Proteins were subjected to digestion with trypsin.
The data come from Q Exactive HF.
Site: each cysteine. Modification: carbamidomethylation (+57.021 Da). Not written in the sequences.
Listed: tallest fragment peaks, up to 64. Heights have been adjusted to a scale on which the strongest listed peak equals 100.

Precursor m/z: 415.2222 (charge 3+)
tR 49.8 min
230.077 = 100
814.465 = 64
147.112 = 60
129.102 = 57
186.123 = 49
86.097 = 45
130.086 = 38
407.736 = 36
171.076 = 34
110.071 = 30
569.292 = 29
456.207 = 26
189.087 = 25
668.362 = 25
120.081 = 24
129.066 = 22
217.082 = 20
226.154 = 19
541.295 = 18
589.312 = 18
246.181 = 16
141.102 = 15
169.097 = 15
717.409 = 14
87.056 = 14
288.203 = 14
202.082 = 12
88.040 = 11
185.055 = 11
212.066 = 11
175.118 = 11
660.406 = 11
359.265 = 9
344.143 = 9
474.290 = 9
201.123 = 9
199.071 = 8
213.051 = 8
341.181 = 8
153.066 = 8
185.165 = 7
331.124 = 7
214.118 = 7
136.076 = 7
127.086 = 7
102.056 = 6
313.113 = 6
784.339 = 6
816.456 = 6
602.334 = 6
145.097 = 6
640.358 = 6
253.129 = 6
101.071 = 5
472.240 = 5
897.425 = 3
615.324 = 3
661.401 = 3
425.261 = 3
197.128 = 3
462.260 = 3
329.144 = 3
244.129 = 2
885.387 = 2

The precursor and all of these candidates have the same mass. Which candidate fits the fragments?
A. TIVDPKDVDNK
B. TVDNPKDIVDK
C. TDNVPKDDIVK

The answer is C, TDNVPKDDIVK. b and y ions that find a matching peak: 1 for A, 7 for B and 11 for C.

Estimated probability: 0.99
Ions assigned: 147.112 = y1, 246.181 = y2, 359.265 = y3, 474.290 = y4, 589.312 = y5, 717.409 = y6, 814.465 = y7, 407.736 = y7++, 217.082 = b2, 331.124 = b3, 885.387 = b8, 129.102 = y1-H2O, 130.086 = y1-NH3, 199.071 = b2-H2O, 313.113 = b3-H2O, 189.087 = a2, 329.144 = internal DNV, 341.181 = internal PKD, 344.143 = internal DDI, 456.207 = internal PKDD, 472.240 = internal KDDI, 569.292 = internal PKDDI, 668.362 = internal PKDDIV, 86.097 = L/I immonium, 87.056 = N immonium, 88.040 = D immonium